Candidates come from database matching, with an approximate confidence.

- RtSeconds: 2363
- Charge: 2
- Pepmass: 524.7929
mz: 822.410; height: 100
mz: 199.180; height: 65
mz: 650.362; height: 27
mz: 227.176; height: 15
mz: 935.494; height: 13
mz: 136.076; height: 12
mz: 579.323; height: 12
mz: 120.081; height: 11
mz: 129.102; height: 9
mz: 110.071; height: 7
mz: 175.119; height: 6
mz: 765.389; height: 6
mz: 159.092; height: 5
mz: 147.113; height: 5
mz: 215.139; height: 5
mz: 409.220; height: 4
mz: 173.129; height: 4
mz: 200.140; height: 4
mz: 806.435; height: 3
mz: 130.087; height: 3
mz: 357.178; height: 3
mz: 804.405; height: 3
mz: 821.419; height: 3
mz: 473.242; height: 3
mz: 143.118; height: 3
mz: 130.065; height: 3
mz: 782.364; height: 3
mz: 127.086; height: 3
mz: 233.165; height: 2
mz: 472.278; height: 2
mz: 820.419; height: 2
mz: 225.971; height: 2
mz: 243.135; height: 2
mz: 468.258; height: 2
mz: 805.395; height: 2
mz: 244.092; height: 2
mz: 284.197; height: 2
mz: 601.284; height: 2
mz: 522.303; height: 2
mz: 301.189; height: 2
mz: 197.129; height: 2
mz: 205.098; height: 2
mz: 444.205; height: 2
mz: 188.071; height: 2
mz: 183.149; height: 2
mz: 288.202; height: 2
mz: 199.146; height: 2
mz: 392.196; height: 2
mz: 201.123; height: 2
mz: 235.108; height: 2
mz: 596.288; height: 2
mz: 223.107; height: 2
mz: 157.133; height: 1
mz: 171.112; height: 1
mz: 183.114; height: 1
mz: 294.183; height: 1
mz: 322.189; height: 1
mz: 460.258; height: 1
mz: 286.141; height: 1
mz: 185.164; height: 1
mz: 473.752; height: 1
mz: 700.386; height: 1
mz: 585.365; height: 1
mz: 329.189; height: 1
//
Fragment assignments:
175.119 → y1 +R
322.189 → y2 +F
409.220 → y3 +S
522.303 → y4 +I
579.323 → y5 +G
650.362 → y6 +A
765.389 → y7 +D
822.410 → y8 +G
935.494 → y9 +I
227.176 → b2 +LI
284.197 → b3 +G
392.196 → y3-NH3
804.405 → y8-H2O
199.180 → a2
143.118 → int. IG-CO
171.112 → int. IG
173.129 → int. IS-CO
183.114 → int. IS-H2O
201.123 → int. IS
235.108 → int. SF
244.092 → int. GDA
286.141 → int. IGD
357.178 → int. IGDA
120.081 → imm F
Top candidate: LIGDAGISFR (99%)
Mods: none
Elemental formula: C47H77N13O14
Precursor mass error: -0.0 ppm
Intensity explained: 72%
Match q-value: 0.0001
Residues whose order the peaks leave open: none

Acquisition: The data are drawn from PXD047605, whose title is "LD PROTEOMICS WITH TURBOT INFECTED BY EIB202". Sample origin: Scophthalmus maximus. Sample details: material: liver lipid droplets; time: 48 hours post-injection; treatment: PBS injection (control). Cleaved with trypsin. Setup: Q Exactive HF, HCD.